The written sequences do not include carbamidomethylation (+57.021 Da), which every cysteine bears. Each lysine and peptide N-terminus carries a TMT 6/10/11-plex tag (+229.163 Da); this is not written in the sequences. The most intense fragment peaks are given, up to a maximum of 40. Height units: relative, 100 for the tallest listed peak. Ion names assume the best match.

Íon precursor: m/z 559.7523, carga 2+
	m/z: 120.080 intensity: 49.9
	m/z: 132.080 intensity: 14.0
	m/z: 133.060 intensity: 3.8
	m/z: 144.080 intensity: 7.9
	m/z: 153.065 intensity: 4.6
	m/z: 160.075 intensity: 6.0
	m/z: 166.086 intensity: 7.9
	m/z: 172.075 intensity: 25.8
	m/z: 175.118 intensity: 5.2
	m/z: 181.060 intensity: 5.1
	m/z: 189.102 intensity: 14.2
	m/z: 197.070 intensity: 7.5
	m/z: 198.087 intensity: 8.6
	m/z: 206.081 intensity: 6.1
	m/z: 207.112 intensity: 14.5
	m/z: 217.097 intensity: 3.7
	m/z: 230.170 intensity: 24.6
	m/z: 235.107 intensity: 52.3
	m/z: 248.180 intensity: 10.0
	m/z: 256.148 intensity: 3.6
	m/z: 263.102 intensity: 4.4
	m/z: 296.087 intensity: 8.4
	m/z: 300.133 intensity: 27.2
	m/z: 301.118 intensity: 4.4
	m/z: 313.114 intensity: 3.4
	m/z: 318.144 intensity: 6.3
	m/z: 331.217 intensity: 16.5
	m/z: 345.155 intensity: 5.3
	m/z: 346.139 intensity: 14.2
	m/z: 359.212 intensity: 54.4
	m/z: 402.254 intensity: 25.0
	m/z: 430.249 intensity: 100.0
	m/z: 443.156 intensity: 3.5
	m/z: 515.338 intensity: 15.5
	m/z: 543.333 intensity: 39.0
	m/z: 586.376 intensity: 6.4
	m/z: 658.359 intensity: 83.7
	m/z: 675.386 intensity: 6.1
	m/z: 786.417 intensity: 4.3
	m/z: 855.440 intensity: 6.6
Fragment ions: 166.086 y1 +F, 359.212 b1 +E, 430.249 b2 +A, 543.333 b3 +L, 658.359 b4 +D, 786.417 b5 +Q, 235.107 y2-H3PO4, 855.440 b6-H3PO4, 331.217 a1, 402.254 a2, 515.338 a3, 120.080 F immonium, 230.170 cleaved tag
Plausible peptides:
  EALDQS[+79.9663]F | almost certain, 99%
Mods: phosphorylation on S6; Calculated mass: 1117.4896 Da; Precursor mass error: +0.4 ppm; Intensity explained: 68%; Bond coverage: 6 of 6; Protein's organism: Homo sapiens; Observed mass: 1117.490 Da; Order not fixed by the main ion series: none

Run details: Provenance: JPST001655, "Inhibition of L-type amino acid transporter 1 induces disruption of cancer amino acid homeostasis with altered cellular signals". Sample source (organism): Homo sapiens. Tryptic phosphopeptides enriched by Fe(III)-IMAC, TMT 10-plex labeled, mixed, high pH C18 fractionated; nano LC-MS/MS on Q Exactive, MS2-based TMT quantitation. The protease here was trypsin. MS instrument: Q Exactive.